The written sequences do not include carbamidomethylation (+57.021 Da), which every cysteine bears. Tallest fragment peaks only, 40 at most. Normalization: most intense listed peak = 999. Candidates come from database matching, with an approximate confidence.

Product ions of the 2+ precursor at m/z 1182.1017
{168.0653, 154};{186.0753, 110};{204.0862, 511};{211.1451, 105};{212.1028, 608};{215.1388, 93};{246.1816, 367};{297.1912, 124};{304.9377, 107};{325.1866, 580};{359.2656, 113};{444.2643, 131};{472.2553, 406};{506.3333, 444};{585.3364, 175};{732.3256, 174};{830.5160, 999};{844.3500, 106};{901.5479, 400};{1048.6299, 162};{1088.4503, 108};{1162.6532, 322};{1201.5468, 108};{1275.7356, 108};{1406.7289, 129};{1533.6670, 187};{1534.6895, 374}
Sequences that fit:
- LPTGCGEQNMLNFAPNIFIVK	fairly confident, 90%
PTMs: only the fixed ones; Formula: C106H167N27O30S2; Calculated mass: 2362.1814 Da; Precursor mass error: +3.2 ppm; Intensity explained: 72%; Cleavages seen: 9 of 20; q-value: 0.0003; Precursor neutral mass: 2362.189 Da; Residues whose order the peaks leave open: L1-P2, T3-M10, P15-I17, V20-K21
Ions assigned:
y2 246.1816
y3 359.2656
y4 506.3333
y7 830.5160
y8 901.5479
y9 1048.6299
y10 1162.6532
y11 1275.7356
b2 211.1451
b10 1088.4503
b11 1201.5468
b14 1533.6670
int PN 212.1028
int PNI 325.1866
int PNIF 472.2553
int PNIFI 585.3364

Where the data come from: The specimen is from Dreissena polymorpha. Protein cleavage by trypsin. What were the spectra measured on? Q Exactive HF.